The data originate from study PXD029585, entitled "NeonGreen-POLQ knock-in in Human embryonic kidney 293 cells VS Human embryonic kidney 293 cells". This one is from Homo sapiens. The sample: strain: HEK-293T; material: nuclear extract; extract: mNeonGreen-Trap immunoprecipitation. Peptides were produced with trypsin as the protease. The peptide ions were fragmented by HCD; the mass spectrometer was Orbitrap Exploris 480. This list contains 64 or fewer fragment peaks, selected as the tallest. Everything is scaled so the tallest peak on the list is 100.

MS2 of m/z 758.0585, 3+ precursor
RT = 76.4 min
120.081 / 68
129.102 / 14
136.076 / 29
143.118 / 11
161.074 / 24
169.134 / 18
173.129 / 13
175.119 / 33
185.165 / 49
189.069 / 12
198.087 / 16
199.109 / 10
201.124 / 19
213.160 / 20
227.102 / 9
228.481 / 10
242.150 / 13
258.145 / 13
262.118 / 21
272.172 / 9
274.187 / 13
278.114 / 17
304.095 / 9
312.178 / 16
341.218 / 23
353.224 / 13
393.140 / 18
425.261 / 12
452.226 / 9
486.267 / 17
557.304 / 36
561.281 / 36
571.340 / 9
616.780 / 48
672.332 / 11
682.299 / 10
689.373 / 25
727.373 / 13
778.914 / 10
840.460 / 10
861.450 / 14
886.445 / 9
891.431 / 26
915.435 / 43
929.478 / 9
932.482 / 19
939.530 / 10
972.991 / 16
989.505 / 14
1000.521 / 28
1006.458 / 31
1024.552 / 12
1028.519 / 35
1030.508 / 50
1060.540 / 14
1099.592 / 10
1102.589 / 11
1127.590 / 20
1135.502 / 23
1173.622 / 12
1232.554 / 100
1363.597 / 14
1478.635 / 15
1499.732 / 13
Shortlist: {"VIDSSDVVVQVLDARDPMGTR": 0.90}
Formula: C95H162N28O34S
Theoretical neutral mass: 2271.1529 Da
Precursor mass error: +0.3 ppm
Cleavages seen: 7 of 20
Source protein: Nucleolar GTP-binding protein 2 (GNL2, Q13823)
Observed mass: 2271.154 Da
Peak labels:
- 175.119: y1 +R
- 561.281: y5
- 452.226: y8^2 +ARD
- 778.914: y14^2
- 929.478: y17^2 +SDV
- 972.991: y18^2 +S
- 1030.508: y19^2 +D
- 213.160: b2 +VI
- 185.165: a2
Further peaks fit a co-eluting peptide: GMDIERVNIVFNYDMPEDSDTYLHR, 4+, precursor 758.10. Ions: b2 189.069, b3 304.095, y2 312.178, y3 425.261, y5 689.373, y7 891.431, b8 915.435, y8 1006.458, b9 1028.519, b10 1127.590, y9 1135.502, y10 1232.554, y11 1363.597